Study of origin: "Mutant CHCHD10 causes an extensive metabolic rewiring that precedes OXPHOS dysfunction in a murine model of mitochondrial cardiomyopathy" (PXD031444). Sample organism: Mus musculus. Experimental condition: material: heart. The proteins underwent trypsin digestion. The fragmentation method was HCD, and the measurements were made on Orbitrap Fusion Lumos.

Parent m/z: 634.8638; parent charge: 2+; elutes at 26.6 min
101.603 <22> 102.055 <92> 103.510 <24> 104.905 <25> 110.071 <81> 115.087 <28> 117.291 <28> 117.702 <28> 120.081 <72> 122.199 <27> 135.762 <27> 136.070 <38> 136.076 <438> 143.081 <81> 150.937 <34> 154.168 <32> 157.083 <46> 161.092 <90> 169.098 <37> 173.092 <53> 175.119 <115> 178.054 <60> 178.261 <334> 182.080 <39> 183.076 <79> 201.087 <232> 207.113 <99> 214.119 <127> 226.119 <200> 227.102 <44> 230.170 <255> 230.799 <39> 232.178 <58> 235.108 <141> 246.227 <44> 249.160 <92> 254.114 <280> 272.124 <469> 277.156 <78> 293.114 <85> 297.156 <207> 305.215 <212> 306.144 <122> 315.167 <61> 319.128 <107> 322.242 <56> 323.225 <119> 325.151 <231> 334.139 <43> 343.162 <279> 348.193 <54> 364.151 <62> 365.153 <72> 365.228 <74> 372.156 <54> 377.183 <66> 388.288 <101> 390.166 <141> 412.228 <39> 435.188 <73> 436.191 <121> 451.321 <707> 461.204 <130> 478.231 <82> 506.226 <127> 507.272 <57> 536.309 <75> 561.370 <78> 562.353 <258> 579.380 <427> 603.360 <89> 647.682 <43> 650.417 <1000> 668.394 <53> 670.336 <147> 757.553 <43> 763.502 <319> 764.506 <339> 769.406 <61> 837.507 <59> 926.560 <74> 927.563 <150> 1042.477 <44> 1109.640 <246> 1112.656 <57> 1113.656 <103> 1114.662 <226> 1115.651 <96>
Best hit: EAAAYIAQK[TMTpro] - 99%
Modified residues: a TMTpro tag on K9
Calculated monoisotopic mass: 1267.7097 Da
Intensity explained: 55%
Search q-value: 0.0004
Protein match: Myomesin-1 (Myom1, Q62234)
Species: Mus musculus
Precursor neutral mass: 1267.713 Da
Ions assigned: 451.32 y1, 579.38 y2, 650.42 y3, 763.50 y4, 926.56 y5, 201.09 b2, 272.12 b3, 343.16 b4, 506.23 b5, 561.37 y2-H2O, 562.35 y2-NH3, 183.08 b2-H2O, 254.11 b3-H2O, 325.15 b4-H2O, 102.06 a1, 173.09 a2, 315.17 a4, 478.23 a5, 115.09 internal AA-CO, 143.08 internal AA, 207.11 internal AY-CO, 214.12 internal AAA, 235.11 internal AY, 249.16 internal YI-CO, 277.16 internal YI, 306.14 internal AAY, 348.19 internal AYI, 377.18 internal AAAY, 136.08 imm. Y, 305.22 cleaved tag